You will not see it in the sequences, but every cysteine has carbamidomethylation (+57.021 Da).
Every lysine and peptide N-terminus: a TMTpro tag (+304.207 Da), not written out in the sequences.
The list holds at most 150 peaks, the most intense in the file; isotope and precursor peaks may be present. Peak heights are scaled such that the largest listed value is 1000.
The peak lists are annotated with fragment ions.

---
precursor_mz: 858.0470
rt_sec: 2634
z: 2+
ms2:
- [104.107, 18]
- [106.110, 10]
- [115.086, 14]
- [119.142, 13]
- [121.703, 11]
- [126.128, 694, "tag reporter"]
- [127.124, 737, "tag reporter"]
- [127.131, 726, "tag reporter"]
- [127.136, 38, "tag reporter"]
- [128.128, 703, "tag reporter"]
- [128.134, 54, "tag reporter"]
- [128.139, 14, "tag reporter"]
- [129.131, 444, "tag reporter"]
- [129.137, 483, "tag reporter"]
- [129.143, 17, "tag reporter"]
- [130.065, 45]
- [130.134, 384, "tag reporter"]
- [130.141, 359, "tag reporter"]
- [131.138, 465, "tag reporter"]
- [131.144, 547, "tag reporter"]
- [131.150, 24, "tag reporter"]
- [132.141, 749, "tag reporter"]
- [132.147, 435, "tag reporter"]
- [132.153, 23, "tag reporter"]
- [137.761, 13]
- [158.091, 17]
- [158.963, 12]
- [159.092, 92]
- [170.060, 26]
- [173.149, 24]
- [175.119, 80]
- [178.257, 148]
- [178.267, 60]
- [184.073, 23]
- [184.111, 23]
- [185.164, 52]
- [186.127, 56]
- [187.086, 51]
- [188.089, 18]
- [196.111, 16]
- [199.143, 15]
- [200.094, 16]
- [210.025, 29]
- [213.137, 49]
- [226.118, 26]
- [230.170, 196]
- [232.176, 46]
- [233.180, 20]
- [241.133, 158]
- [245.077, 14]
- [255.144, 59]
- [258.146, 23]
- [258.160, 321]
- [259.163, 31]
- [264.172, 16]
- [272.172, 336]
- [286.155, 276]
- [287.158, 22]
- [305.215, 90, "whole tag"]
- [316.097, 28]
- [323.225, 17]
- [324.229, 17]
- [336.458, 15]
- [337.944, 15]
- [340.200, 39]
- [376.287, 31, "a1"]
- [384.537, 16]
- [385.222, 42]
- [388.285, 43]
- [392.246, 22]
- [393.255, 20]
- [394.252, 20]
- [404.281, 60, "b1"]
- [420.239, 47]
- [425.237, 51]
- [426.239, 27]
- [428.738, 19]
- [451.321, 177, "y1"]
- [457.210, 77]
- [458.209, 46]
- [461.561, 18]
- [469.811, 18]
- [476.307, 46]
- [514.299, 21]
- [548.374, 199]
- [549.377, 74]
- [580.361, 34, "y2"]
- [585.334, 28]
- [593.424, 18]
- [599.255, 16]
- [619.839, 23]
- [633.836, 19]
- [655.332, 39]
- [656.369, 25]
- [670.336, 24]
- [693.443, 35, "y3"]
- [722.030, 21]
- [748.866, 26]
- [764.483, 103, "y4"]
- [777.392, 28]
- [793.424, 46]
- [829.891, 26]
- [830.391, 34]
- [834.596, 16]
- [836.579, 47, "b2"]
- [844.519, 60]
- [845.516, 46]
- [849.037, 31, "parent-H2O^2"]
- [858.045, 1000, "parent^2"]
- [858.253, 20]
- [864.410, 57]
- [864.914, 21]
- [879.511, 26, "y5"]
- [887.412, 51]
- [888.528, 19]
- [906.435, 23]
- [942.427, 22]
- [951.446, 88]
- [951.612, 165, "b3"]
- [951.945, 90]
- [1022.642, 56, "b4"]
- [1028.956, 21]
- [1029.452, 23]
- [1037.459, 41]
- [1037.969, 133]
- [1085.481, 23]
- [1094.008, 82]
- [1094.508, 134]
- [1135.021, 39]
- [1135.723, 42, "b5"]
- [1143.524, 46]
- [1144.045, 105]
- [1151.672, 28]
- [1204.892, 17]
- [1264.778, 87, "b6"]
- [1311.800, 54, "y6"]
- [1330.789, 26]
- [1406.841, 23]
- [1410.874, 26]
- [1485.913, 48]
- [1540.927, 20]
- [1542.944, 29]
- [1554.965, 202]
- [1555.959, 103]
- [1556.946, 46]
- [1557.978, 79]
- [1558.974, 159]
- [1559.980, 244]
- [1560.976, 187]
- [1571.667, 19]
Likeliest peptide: VKDALEK
Confidence in the match: near certain
Modified residues: only the fixed ones
Molecular formula: C59[13C]21H138N12[15N]6O21
Share of listed intensity explained: 59%
Cleavages seen: 6 of 6
Stretches of unproven order: none

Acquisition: Derived from Mus musculus. Sample conditions: material: heart. Enzymatic digestion was performed using trypsin. The peptide ions were fragmented by HCD; the mass spectrometer was Orbitrap Fusion Lumos.